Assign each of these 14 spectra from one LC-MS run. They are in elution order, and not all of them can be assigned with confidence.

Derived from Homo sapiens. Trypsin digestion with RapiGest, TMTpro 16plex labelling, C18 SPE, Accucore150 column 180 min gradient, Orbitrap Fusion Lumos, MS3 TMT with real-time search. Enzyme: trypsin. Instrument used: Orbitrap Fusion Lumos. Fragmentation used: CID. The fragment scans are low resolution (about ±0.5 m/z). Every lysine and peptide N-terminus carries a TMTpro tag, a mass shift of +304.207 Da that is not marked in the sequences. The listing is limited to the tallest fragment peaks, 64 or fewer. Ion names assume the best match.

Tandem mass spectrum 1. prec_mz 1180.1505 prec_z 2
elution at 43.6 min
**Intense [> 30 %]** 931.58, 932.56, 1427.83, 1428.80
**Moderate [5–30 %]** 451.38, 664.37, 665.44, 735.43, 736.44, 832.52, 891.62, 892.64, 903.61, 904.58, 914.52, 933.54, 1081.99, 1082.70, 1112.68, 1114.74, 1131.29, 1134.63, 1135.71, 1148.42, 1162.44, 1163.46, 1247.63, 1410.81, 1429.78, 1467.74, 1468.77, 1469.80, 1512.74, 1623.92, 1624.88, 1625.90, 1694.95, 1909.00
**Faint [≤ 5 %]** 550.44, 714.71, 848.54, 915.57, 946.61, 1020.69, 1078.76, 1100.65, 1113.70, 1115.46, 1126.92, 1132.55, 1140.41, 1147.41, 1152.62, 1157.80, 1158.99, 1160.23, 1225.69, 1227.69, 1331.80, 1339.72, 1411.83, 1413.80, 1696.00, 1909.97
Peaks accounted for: {"y1": 451.38, "y7": 1112.68, "y8": 1227.69, "y10": 1413.80, "b6": 946.61, "b8": 1132.55, "b9": 1247.63, "y12-H2O": 1623.92, "y12-NH3": 1624.88, "b8-H2O": 1114.74, "b8-NH3": 1115.46, "b12-H2O": 1512.74, "y7 isotope": 1113.70, "y12-NH3 isotope": 1625.90}
Top hit: QTALLDADDPVSQLHK (0.90)
PTMs: only the fixed ones | Bond coverage: 4 of 15 | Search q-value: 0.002

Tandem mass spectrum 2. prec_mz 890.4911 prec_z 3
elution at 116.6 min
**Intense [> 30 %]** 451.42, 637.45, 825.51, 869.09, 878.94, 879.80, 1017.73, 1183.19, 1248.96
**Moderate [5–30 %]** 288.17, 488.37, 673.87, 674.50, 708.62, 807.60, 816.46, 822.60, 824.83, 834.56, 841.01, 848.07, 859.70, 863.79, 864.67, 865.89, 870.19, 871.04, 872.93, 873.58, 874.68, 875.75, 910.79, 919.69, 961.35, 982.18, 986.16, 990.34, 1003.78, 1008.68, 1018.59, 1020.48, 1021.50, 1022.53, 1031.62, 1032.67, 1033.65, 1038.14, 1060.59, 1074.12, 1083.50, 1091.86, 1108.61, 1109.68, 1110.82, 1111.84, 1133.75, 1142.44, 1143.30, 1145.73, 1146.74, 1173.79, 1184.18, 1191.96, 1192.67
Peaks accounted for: {"y2": 288.17, "y4": 488.37, "y9": 1021.50, "y10": 1108.61, "b7": 1032.67, "b8": 1145.73, "b18++": 1091.86, "b19++": 1142.44, "b20++": 1191.96, "b11-H2O++": 708.62, "b14-H2O++": 859.70, "b7 isotope": 1033.65, "b8 isotope": 1146.74}
Top hit: SILTSLLLNSSQSSTSEETVLR (0.90)
PTMs: only the fixed ones | Bond coverage: 7 of 21 | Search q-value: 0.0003

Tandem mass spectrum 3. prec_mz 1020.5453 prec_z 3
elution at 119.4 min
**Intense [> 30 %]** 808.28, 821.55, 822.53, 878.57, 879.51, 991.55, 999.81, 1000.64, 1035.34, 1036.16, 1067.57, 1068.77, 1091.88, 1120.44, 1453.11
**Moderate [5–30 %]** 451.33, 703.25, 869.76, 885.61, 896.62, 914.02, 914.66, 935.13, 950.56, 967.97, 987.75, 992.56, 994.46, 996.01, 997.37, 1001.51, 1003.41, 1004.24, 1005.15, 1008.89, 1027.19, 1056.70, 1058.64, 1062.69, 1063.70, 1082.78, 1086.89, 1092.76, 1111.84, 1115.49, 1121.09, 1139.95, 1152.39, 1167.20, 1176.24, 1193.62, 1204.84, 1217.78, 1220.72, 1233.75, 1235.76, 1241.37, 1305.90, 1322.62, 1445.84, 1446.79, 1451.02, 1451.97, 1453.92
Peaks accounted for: {"y1": 451.33, "y5": 821.55, "y6": 878.57, "y7": 991.55, "y8": 1062.69, "y14++": 869.76, "y17++": 997.37, "b7": 1067.57, "b10": 1322.62, "b14++": 885.61, "b16++": 999.81, "b17++": 1035.34, "b18++": 1091.88, "b19++": 1120.44, "y19++ or b18-H2O++": 1082.78, "y5 isotope": 822.53, "y6 isotope": 879.51, "y7 isotope": 992.56}
Top hit: YLDSLGNPSANGLYDLALGPADSK (0.90)
PTMs: only the fixed ones | Bond coverage: 8 of 23 | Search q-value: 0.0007

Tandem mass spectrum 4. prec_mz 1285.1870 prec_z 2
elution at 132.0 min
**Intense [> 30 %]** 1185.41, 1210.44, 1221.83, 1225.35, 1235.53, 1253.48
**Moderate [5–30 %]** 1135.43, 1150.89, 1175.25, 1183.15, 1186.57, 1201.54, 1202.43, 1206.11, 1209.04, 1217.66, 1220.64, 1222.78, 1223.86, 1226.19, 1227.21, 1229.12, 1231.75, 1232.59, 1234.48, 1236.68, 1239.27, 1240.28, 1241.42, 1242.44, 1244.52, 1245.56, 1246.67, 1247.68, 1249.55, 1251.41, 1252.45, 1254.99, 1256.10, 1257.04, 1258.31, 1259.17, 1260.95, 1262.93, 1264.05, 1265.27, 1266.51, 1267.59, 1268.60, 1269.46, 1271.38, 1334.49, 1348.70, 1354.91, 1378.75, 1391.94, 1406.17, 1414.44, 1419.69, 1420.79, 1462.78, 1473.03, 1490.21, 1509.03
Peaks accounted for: {"y8": 1221.83, "b8": 1235.53, "b9": 1348.70, "b10": 1419.69, "y8 isotope": 1222.78, "b8 isotope": 1236.68}
Top hit: NADMQEELIASLEEQLK (0.60)

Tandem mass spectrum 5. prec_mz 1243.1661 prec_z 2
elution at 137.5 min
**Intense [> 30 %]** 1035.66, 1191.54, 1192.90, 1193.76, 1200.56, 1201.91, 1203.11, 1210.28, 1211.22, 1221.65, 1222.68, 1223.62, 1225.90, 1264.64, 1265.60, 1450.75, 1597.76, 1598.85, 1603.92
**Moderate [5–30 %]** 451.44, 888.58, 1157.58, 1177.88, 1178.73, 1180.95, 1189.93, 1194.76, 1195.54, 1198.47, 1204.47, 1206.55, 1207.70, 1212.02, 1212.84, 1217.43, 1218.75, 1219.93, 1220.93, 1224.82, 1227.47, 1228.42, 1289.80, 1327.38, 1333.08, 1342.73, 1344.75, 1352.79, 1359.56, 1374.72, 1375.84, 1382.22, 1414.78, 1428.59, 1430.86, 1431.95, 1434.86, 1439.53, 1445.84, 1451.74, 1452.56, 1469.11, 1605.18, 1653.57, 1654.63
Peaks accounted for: {"y11": 1264.64, "y12": 1450.75, "y13": 1597.76, "b6": 888.58, "b7": 1035.66, "b8": 1221.65, "b10": 1375.84, "b8 isotope": 1222.68, "y11 isotope": 1265.60, "y12 isotope": 1451.74, "y13 isotope": 1598.85}
Top hit: GLVSQVFWPGTFTQEVMVR (0.60)

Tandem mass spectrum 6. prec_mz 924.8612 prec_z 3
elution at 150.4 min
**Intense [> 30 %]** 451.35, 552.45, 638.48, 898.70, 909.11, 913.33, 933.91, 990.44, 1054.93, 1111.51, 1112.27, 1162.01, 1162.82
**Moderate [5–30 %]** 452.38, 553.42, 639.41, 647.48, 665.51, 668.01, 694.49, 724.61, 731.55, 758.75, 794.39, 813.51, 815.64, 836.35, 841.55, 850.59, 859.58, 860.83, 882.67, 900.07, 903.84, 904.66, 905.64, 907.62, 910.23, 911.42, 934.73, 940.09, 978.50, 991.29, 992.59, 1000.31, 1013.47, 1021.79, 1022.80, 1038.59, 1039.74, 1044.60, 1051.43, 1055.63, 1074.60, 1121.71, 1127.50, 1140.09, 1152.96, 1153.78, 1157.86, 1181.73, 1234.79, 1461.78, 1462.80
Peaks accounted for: {"y1": 451.35, "y2": 552.45, "y3": 665.51, "y4": 794.39, "y5": 907.62, "b3": 638.48, "b11": 1461.78, "b11++": 731.55, "b14++": 933.91, "b15++": 990.44, "b16++": 1054.93, "b17++": 1111.51, "b18++": 1162.01, "y3-H2O": 647.48, "y1 isotope": 452.38, "y2 isotope": 553.42, "b3 isotope": 639.41, "b11 isotope": 1462.80}
Top hit: YGIPQGEALDIYQIIELTK (0.90)
PTMs: only the fixed ones | Bond coverage: 7 of 18 | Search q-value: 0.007

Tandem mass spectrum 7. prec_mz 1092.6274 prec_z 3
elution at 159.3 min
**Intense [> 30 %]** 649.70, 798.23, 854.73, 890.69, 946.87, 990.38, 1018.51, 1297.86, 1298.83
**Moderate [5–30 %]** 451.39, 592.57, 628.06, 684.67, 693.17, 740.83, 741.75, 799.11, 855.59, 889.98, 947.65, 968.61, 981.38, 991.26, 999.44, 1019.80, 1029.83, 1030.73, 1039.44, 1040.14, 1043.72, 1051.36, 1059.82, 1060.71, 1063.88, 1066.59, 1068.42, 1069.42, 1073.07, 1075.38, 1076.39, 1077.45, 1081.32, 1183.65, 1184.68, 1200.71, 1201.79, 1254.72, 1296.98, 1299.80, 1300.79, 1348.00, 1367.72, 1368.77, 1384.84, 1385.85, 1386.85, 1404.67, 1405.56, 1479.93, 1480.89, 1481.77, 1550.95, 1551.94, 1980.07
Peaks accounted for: {"y1": 451.39, "y8": 1200.71, "y9": 1297.86, "y9++": 649.70, "y10": 1384.84, "y10++": 693.17, "b10": 1183.65, "b11": 1254.72, "b11++": 628.06, "b12": 1367.72, "b13++": 741.75, "b14++": 798.23, "b15++": 854.73, "b16++": 889.98, "b17++": 946.87, "b18++": 990.38, "y11-H2O": 1479.93, "y12-H2O": 1550.95, "y12-NH3": 1551.94, "b19-H2O++": 1029.83, "b10 isotope": 1184.68, "y8 isotope": 1201.79, "y9 isotope": 1298.83, "b12 isotope": 1368.77, "y10 isotope": 1385.85, "y11-H2O isotope": 1480.89}
Top hit: GFGGAMTDAAALNILALSPPAQNLLLK (0.90)
PTMs: only the fixed ones | Bond coverage: 11 of 26 | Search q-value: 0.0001

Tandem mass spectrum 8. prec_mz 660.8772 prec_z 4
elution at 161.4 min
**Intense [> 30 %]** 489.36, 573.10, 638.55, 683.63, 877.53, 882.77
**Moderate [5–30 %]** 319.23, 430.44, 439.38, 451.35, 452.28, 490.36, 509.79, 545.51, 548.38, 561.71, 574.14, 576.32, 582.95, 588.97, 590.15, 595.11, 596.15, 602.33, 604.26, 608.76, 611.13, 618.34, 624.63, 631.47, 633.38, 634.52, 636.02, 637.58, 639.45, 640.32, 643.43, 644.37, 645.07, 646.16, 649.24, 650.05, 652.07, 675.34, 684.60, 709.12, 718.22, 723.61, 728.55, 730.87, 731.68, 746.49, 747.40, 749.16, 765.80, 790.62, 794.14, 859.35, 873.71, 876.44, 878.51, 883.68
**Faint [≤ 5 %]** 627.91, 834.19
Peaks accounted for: {"y3": 319.23, "y6": 576.32, "y7": 675.34, "y15++": 683.63, "y16++": 749.16, "y19++": 882.77, "b6": 877.53, "b9++": 573.10, "b10++": 638.55, "b2 or y5": 489.36, "b5-H2O or y8-H2O": 728.55, "b5 or y8": 746.49, "b6 isotope": 878.51}
Top hit: ALLGSMPGLMPPGLLAAAVSGLGSR (0.90)
PTMs: only the fixed ones | Bond coverage: 6 of 24 | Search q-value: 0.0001

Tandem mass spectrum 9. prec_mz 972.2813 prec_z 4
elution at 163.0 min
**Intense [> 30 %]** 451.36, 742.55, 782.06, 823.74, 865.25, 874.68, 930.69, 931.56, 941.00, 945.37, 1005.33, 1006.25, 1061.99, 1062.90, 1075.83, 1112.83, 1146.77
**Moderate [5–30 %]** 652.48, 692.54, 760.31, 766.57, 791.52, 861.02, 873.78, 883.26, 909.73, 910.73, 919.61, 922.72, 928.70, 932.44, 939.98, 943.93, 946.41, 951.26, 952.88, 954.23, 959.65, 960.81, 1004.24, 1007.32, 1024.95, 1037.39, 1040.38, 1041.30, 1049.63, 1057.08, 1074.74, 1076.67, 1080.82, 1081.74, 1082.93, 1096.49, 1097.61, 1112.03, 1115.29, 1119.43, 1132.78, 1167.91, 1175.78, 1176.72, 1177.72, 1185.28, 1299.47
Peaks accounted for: {"y1": 451.36, "y3": 742.55, "y5": 928.70, "y15++": 1005.33, "y21++": 1299.47, "b6": 919.61, "b16++": 1004.24, "b15-H2O++": 930.69, "y13++ or b14++": 883.26, "y16++ or b17++": 1061.99}
Top hit: IITSEAQELGDTTTLEDPSIIAEILSVYQK (0.90)
PTMs: only the fixed ones | Bond coverage: 7 of 29 | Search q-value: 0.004

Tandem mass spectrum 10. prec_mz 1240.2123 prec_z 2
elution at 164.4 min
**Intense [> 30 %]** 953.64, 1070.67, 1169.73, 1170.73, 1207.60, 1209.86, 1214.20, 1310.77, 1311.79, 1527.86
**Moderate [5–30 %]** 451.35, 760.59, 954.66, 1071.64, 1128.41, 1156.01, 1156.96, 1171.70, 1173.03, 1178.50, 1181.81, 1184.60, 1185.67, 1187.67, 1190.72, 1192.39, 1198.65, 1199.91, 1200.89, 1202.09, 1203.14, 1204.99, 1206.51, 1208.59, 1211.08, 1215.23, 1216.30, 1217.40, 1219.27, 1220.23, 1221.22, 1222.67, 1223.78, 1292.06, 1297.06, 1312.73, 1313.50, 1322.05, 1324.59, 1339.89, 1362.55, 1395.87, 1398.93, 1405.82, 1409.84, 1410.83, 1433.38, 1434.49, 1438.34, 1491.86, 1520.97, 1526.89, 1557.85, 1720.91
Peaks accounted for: {"y1": 451.35, "y5": 953.64, "y8": 1310.77, "y9": 1409.84, "b4": 760.59, "b6": 1070.67, "b7": 1169.73, "b10": 1526.89, "b9-H2O": 1395.87, "y5 isotope": 954.66}
Top hit: NLIDYFVPFLPLEYK (0.90)
PTMs: only the fixed ones | Bond coverage: 5 of 14 | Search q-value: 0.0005

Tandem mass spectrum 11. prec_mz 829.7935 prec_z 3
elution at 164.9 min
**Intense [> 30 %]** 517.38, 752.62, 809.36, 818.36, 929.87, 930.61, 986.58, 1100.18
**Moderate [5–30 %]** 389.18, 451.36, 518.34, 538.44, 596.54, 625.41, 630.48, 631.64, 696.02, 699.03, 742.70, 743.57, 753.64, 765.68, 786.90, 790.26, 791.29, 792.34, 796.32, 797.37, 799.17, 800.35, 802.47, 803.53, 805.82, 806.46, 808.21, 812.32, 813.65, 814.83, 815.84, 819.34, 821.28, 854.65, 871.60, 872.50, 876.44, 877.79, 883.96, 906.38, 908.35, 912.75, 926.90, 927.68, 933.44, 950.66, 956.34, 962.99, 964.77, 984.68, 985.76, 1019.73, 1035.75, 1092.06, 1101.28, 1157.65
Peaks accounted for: {"y3": 389.18, "y4": 517.38, "y5": 630.48, "y7": 871.60, "y8": 984.68, "y14++": 806.46, "y18++": 1035.75, "b5": 876.44, "b10++": 696.02, "b11++": 752.62, "b12++": 809.36, "b14++": 929.87, "y4 isotope": 518.34}
Top hit: LETLDEDAAQLLQLLQVDR (0.90)
PTMs: only the fixed ones | Bond coverage: 8 of 18 | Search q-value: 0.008

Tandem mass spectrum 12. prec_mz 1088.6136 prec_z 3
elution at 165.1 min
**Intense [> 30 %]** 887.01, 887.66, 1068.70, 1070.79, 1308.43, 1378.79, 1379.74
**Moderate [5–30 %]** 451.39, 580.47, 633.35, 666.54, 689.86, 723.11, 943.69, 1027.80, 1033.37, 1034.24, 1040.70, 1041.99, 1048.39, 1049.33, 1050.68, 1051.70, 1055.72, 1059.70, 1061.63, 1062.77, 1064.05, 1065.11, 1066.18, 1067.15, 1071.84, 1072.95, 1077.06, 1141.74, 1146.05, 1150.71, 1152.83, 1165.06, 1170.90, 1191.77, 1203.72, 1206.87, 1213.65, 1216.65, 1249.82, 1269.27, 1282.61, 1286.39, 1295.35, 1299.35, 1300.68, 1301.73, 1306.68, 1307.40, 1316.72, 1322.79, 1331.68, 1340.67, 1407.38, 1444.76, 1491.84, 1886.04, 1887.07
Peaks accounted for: {"y1": 451.39, "y2": 580.47, "y9": 1378.79, "y10": 1491.84, "b10": 1331.68, "b11": 1444.76, "b14++": 887.01, "b15": 1886.04, "b15++": 943.69, "b21++": 1286.39, "b23++": 1407.38, "y9 isotope": 1379.74, "b15 isotope": 1887.07}
Top hit: VLQGVNGEMVLSQLLPM[Oxidation]AEQLLEK (0.90)
PTMs: oxidation on M17 | Bond coverage: 7 of 23 | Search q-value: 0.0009

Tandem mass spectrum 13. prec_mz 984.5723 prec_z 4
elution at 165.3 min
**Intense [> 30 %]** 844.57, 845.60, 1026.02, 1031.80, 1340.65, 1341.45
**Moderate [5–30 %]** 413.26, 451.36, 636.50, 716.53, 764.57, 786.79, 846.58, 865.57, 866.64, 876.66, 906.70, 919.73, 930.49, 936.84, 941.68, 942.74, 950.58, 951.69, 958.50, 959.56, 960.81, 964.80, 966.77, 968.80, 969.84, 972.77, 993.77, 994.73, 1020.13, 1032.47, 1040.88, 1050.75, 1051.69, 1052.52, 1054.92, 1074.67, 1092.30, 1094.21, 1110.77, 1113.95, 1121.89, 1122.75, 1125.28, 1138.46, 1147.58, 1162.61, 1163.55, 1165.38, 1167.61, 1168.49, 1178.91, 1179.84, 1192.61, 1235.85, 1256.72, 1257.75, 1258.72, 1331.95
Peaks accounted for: {"y1": 451.36, "y3": 636.50, "y4": 764.57, "y5": 865.57, "y19++": 1121.89, "y20++": 1178.91, "y23++": 1340.65, "b4": 716.53, "b6": 844.57, "b7": 941.68, "b10": 1256.72, "b20++": 1110.77, "b6 isotope": 845.60, "y5 isotope": 866.64}
Top hit: QGLLGAPPAM[Oxidation]PLLNGPALSTALLQLALQTQGQK (0.90)
PTMs: oxidation on M10 | Bond coverage: 11 of 32 | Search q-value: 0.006

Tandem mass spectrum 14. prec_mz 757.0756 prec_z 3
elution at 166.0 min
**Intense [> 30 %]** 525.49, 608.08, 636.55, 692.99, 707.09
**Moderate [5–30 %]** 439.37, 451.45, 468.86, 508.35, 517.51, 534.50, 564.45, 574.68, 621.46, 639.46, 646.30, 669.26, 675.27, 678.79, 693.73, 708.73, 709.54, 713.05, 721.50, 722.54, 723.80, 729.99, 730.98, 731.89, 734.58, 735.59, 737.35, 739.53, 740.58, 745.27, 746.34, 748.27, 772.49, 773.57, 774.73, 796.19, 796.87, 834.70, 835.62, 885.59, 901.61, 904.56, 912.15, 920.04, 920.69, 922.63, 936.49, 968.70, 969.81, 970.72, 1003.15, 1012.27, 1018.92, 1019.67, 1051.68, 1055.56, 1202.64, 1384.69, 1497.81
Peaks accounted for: {"y6": 675.27, "y7": 772.49, "y8": 885.59, "y10": 1055.56, "y11": 1202.64, "b8++": 534.50, "b9++": 608.08, "b10++": 636.55, "b11": 1384.69, "b11++": 692.99, "b12": 1497.81, "b15++": 912.15, "b16++": 968.70, "b17++": 1012.27, "b7-H2O": 936.49, "b17-H2O++": 1003.15, "y7 isotope": 773.57}
Top hit: SSTDTASIFGIIPDIISLD (0.90)
PTMs: only the fixed ones | Bond coverage: 9 of 18 | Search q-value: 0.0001